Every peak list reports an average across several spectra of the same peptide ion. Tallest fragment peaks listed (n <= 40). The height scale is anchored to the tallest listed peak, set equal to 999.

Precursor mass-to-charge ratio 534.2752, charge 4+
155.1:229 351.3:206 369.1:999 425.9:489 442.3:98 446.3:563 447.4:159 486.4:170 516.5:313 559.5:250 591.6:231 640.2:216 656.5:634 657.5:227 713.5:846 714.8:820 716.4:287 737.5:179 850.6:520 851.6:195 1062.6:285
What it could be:
  TPGTLVHGGDHPDHGPITIGR | 90%
PTMs: none
Molecular formula: C92H144N30O29
Share of listed intensity explained: 70%
What each peak is:
713.5 → y7
714.8 → y14 2+
656.5 → y6
446.3 → y4
850.6 → y8
425.9 → y8 2+
1062.6 → y10
559.5 → y5
591.6 → y11-H2O 2+ or b18-H2O 3+
657.5 → y6 isotope
640.2 → y19-H2O 3+
851.6 → y8 isotope
447.4 → y4 isotope
442.3 → a5

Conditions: Sample origin: Zea mays. Fragmented using HCD. Fragment tolerance: 0.5 m/z.